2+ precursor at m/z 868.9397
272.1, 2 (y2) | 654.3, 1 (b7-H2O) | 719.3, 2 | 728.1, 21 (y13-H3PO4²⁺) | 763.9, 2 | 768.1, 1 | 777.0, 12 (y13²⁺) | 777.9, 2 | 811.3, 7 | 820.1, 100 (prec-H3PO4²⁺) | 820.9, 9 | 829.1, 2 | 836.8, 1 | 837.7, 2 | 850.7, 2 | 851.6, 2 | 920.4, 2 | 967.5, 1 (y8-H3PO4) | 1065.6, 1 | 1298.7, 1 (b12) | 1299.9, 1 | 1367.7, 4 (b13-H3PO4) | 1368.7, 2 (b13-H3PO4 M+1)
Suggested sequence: LAPFSGVKQEQLS[Phospho]PR (0.90)
Elemental formula: C74H122N21O25P; Calculated monoisotopic mass: 1735.8658 Da; Intensity explained: 80%; Bond coverage: 3 of 14; Protein: Nuclear receptor corepressor 2 (NCOR2, Q9Y618); Species: Homo sapiens; Residues whose order the peaks leave open: L1-A2, P3-L12, P14-R15

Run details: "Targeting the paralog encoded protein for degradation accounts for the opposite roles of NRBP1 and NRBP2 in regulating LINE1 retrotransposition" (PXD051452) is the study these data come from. The biological source of the sample is Homo sapiens. The sample: strain: MCF-7; material: cells; extract: immunoprecipitate, in-gel trypsin digest. Protease: trypsin. Low-resolution MS/MS; allow 0.5 m/z on fragment masses.